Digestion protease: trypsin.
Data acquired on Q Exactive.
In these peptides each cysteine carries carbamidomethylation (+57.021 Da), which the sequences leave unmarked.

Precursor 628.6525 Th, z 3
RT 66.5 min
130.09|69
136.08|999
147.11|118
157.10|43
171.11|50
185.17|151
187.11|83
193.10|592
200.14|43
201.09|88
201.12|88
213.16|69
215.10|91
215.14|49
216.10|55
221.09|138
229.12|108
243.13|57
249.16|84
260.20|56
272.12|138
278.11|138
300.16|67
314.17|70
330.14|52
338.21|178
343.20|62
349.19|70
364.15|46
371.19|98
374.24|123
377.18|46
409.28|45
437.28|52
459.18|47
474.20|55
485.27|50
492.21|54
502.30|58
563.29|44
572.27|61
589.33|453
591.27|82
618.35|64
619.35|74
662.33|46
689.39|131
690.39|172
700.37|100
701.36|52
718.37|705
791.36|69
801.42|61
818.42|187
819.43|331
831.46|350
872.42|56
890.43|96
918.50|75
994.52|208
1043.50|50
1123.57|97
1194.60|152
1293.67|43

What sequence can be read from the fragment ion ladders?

Precursor m/z = 628.6525, charge = 3+, neutral mass = 1882.936 Da.

We read the y series from the C-terminus, starting from water plus a proton (19.018):
y1 147.11: +128.09 = K
y2 260.20: +113.09 = L/I
y3 374.24: +114.04 = N
y4 502.30: +128.06 = Q
y5 589.33: +87.03 = S
y6 718.37: +129.04 = E
y7 831.46: +113.09 = L/I
y8 994.52: +163.06 = Y
y9 1123.57: +129.05 = E
y10 1194.60: +71.03 = A
y11 1293.67: +99.07 = V
Beyond the last y ion, up to the whole peptide (MH+): 590.27 = a gap of unknown composition

b series (read from the N-terminus; start 1.007, a proton):
b2 221.09: +220.08 = a gap (could be G + Y, in either order)
b3 278.11: +57.02 = G
b4 377.18: +99.07 = V
b5 492.21: +115.03 = D
b? 890.43: +398.22 = a gap of unknown composition

b 492.21 plus y 1293.67 differs from the neutral mass plus two protons by 99.07 = V

Putting the steps together: (220.08 Da)GVDVVAEYLESQNLK. This is not a full sequence. Mass does not tell L from I, so L stands for either.

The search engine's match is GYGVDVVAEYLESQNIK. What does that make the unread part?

The gap of 220.08 is GY, calculated 220.085.
Peptide mass: 1882.931 Da (calculated).

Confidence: confident, 99%
Identified fragments: 136.08 Y immonium; 718.37 y6; 193.10 a2; 589.33 y5; 831.46 y7; 994.52 y8; 1194.60 y10; 278.11 b3; 221.09 b2; 272.12 int(GVD); 374.24 y3; 147.11 y1; 700.37 y6-H2O; 371.19 int(GVDV); 1123.57 y9; 890.43 b9; 215.10 int(VD); 201.09 int(AE); 187.11 int(VD-CO); 314.17 int(VDV); 349.19 a4; 130.09 y1-NH3; 300.16 int(VAE); 502.30 y4; 243.13 int(LE); 260.20 y2; 872.42 b9-H2O; 216.10 int(SQ); 474.20 b5-H2O; 492.21 b5; 330.14 int(SQN); 485.27 y4-NH3; 171.11 int(VA); 215.14 int(LE-CO); 459.18 int(ESQN); 377.18 b4; 364.15 int(AEY); 1293.67 y11; 157.10 int(GV)